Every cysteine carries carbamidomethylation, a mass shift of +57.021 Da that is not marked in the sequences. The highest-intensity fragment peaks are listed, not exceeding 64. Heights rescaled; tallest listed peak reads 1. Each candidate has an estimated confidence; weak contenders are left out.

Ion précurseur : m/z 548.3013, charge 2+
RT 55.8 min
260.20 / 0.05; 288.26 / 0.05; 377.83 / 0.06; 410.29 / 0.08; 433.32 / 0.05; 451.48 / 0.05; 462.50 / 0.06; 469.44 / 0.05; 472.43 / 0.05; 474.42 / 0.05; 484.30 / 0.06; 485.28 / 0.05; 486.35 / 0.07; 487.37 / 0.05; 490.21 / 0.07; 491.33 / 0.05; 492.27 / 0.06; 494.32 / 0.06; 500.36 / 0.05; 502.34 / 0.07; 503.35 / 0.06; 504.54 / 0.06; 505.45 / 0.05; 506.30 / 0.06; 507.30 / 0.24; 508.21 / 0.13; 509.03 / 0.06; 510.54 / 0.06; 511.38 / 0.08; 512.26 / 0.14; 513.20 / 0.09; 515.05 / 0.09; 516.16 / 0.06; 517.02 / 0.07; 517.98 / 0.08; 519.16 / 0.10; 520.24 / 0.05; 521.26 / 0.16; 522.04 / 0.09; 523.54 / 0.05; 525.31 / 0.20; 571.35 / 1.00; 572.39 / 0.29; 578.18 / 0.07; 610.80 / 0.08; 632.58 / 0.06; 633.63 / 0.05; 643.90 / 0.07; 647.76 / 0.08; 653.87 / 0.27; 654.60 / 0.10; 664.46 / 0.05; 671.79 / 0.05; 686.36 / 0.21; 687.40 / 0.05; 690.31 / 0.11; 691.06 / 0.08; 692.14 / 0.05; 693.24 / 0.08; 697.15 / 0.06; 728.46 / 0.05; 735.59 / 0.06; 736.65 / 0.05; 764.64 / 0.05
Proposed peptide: (pyro)-QGLKDPWLR [95%]
PTMs: cyclisation to pyroglutamate on the N-terminus
Matched intensity: 35%
Bonds covered: 4 of 8
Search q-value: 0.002
Taxon: Drosophila melanogaster
Neutral mass: 1094.588 Da
Order not fixed by the main ion series: Q1-K4, L8-R9
Fragment matches:
ion	m/z
y2	288.26
y3	474.42
y4	571.35
y5	686.36
b4	410.29
b5	525.31
b5-H2O	507.30
y4 isotope	572.39
y5 isotope	687.40

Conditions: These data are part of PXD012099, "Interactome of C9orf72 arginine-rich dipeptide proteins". Sample from Drosophila melanogaster. The sample: material: brain (adult neurons); genotype: elavGS-driven polyPR (90-100 repeats) with GSTAP tag; treatment: bait: polyPR; extract: tandem affinity purification (GSTAP). Digested with trypsin. Which instrument and fragmentation? LTQ Orbitrap Velos and CID. Fragment masses are of low resolution, good to about 0.5 m/z.